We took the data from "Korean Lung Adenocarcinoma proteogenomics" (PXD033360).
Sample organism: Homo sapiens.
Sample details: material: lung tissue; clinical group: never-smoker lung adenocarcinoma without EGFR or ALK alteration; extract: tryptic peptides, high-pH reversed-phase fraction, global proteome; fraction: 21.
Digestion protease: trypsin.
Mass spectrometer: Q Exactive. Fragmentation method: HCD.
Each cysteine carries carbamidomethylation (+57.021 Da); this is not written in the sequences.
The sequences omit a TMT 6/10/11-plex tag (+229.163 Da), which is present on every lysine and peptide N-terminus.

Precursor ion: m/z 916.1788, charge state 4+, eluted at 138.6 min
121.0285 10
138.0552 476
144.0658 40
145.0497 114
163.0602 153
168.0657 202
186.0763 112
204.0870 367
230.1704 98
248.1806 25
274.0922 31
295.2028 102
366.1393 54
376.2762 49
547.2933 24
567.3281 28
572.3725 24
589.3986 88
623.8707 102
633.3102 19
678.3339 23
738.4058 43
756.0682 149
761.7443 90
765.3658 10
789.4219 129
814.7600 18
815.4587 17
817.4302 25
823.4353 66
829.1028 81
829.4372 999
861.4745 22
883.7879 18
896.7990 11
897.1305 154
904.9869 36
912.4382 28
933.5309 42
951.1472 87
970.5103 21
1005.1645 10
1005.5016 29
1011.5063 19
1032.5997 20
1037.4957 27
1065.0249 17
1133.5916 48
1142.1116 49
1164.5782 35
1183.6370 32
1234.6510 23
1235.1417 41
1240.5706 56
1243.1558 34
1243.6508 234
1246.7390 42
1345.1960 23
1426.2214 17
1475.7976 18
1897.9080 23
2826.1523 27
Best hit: N(HexNAc2Hex6)MSFVNDLTVTQDGRK
Certainty: 90%
Modified residues: an N-glycan of composition HexNAc2Hex6 on N1 | Chemical formula: C144[13C]8H251N27[15N]2O71S | Calculated monoisotopic mass: 3660.6852 Da | Precursor error: +0.3 ppm | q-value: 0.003 | From protein: Adipocyte plasma membrane-associated protein (APMAP, Q9HDC9) | Residues: 196-211 | Taxon: Homo sapiens | Neutral mass: 3660.686 Da | Order not fixed by the main ion series: F4-V5, N6-D7, T11-D13, G14-R15
Assigned peaks:
* 829.4372 = Y1+++
* 138.0552 = HexNAc fragment
* 204.0870 = HexNAc
* 1243.6508 = Y1++
* 168.0657 = HexNAc-2H2O
* 897.1305 = Y2+++
* 186.0763 = HexNAc-H2O
* 623.8707 = y9++
* 295.2028 = y3++
* 230.1704 = tag ion
* 761.7443 = Y0+++
* 589.3986 = y3
* 951.1472 = Y3+++
* 366.1393 = HexHexNAc
* 1142.1116 = Y0++
* 376.2762 = y1
* 738.4058 = y11++
* 933.5309 = y6
* 1246.7390 = y9
* 144.0658 = HexNAc fragment
* 904.9869 = y14++
* 1005.5016 = Y4+++ isotope
* 567.3281 = y8++
* 1037.4957 = b7
* 572.3725 = y3-NH3
* 1345.1960 = Y2++
* 861.4745 = y13++
* 970.5103 = y15++
* 1032.5997 = y7
* 1475.7976 = y11
* 1426.2214 = Y3++
* 815.4587 = y5-NH3
* 1005.1645 = Y4+++